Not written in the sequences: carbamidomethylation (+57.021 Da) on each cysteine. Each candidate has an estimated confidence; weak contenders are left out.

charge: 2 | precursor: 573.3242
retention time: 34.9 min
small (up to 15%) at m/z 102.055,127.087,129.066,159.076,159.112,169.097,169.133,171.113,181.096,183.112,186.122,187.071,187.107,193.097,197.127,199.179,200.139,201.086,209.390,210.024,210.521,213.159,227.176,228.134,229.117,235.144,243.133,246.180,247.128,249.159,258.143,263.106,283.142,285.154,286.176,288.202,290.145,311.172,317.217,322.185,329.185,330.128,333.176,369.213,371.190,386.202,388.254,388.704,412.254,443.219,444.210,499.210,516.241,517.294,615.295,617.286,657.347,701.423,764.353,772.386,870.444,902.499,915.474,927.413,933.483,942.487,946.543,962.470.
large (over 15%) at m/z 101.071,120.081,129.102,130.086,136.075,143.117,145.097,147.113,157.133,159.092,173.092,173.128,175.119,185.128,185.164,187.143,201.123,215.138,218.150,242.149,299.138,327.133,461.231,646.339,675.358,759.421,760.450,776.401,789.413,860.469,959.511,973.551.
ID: TALTLEEAAVK
P(correct): 0.99
Modified residues: none
Theoretical neutral mass: 1144.6340 Da
Precursor error: -0.1 ppm
Bond coverage: 9 of 10
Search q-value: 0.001
Order not shown by the fragments: T1-A2
Fragment annotation: 173.092: b2+, 145.097: a2+, 129.102: y1-H2O+, 860.469: y8+, 242.149: AAV internal, 147.113: y1+, 759.421: y7+, 646.339: y6+, 130.086: y1-NH3+, 973.551: y9+, 286.176: b3+, 102.055: imm E, 246.180: y2+, 317.217: y3+, 517.294: y5+, 388.254: y4+, 330.128: EEA internal, 369.213: b4-H2O+, 371.190: EAAV internal

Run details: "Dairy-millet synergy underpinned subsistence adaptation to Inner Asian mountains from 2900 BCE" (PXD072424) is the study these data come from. Conditions of this sample: organism: Homo sapiens; material: dental calculus; extract: EDTA demineralization, FASP tryptic digest. Enzyme: trypsin. Analysis was carried out on Q Exactive HF.